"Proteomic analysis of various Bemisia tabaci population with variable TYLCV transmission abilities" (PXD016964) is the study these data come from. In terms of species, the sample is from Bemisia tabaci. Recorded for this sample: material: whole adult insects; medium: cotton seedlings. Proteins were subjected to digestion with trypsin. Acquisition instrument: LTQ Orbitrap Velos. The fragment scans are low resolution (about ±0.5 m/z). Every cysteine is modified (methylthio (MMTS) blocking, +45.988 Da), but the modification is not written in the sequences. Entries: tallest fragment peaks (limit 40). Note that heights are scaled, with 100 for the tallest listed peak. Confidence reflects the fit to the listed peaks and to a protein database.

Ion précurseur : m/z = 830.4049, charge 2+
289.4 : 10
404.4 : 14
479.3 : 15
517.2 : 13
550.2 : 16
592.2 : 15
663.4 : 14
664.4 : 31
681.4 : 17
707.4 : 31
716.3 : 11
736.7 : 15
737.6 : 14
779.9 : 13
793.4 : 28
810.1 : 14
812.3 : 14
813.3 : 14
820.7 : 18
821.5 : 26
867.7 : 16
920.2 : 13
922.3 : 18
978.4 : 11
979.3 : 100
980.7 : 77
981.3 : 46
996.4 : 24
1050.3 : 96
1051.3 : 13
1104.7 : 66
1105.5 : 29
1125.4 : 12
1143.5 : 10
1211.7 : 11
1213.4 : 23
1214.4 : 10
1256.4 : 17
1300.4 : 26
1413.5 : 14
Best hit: FVLSYAGEEFIDNR [99%]
Molecular formula: C76H110N18O24
Monoisotopic mass: 1658.7940 Da
Error: +0.7 ppm
Bond coverage: 10 of 13
Peaks accounted for:
  517.2 y(4)+
  592.2 b(5)-H2O+
  663.4 b(6)-H2O+
  664.4 y(5)+
  681.4 b(6)+
  707.4 y(12)++
  793.4 y(6)+
  821.5 precursor-H2O++
  922.3 y(7)+
  978.4 b(9)-H2O+
  979.3 y(8)+
  996.4 b(9)+
  1050.3 y(9)+
  1051.3 y(9)+ M+1
  1125.4 b(10)-H2O+
  1143.5 b(10)+
  1213.4 y(10)+
  1214.4 y(10)+ M+1
  1256.4 b(11)+
  1300.4 y(11)+
  1413.5 y(12)+